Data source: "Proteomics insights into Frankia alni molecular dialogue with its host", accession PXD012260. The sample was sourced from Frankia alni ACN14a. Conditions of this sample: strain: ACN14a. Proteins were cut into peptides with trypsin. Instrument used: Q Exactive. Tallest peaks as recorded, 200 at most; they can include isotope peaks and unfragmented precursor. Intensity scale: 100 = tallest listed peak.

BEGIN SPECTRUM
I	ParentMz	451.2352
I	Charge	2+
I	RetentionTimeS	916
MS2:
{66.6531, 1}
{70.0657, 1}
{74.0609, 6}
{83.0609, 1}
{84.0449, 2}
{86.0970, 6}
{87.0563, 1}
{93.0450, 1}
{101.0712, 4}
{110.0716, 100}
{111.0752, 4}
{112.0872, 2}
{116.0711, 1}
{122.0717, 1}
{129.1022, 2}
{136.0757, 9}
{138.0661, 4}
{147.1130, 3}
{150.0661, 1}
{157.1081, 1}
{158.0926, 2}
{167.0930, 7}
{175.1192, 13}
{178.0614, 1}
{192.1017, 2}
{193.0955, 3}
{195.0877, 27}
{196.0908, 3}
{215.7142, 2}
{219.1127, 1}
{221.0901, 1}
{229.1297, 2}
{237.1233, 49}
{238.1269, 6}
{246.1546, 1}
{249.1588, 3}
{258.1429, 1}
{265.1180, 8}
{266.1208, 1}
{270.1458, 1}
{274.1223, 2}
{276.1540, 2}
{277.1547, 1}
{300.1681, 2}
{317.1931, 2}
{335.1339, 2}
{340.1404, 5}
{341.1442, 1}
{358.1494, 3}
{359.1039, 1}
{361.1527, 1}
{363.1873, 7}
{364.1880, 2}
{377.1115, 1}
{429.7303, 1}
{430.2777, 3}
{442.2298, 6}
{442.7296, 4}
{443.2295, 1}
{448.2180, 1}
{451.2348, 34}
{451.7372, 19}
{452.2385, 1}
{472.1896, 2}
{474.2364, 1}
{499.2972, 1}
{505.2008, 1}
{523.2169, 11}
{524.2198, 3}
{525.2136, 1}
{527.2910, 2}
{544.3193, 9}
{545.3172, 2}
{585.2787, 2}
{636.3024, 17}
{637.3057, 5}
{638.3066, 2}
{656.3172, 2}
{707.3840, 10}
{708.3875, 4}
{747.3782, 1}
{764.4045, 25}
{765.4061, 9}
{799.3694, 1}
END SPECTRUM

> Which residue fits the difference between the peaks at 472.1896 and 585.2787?
Gap of 113.0891 observed, consistent with residue mass 113.0841 for leucine or isoleucine (L/I).

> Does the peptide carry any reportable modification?
Nope.

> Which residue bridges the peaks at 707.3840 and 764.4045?
They sit 57.0205 apart, and that matches glycine (G) (residue mass 57.0215).

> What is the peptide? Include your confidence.
* HGYNLAAR [0.99]

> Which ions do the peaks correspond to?
175.12 y1, 246.15 y2, 317.19 y3, 430.28 y4, 544.32 y5, 707.38 y6, 764.40 y7, 195.09 b2, 358.15 b3, 472.19 b4, 585.28 b5, 656.32 b6, 157.11 y1-H2O, 158.09 y1-NH3, 229.13 y2-NH3, 300.17 y3-NH3, 527.29 y5-NH3, 747.38 y7-NH3, 340.14 b3-H2O, 167.09 a2, 442.23 p-H2O++, 451.23 p++, 193.10 int GY-CO, 221.09 int GY, 335.13 int GYN, 448.22 int GYNL, 86.10 immonium L/I, 87.06 immonium N, 110.07 immonium H, 112.09 immonium R-NH3, 136.08 immonium Y, 111.08 immonium H 13C, 196.09 b2 13C, 341.14 b3-H2O 13C, 442.73 p-H2O++ 13C, 443.23 p-H2O++ 13C2, 451.74 p++ 13C, 452.24 p++ 13C2, 708.39 y6 13C, 765.41 y7 13C
Likely co-fragmented peptide: TYIC(cam)SEK [z=2] - 147.11 y1, 265.12 b2, 276.15 y2, 363.19 y3, 523.22 y4, 636.30 y5, 799.37 y6